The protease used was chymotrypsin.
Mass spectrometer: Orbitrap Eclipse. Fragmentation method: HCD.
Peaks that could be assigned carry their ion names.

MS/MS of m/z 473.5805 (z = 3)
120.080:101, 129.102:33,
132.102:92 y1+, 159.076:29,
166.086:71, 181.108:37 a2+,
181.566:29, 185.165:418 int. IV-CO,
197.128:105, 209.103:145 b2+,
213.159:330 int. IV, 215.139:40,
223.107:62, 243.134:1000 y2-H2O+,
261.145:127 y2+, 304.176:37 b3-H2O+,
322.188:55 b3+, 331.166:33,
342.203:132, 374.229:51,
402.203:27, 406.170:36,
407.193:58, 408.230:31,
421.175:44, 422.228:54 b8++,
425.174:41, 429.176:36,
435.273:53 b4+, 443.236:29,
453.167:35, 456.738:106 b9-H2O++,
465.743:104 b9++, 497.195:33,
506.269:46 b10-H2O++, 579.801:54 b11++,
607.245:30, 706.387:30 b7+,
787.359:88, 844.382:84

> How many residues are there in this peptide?
The peptide is 13 residues long.

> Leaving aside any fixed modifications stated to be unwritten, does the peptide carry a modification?
No, none to report.

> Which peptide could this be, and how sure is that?
HAIIVDGHSVEEL (0.99)

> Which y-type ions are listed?
y1 and y2.

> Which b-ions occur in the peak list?
b2, b3, b4, b7, b8, b9 and b11.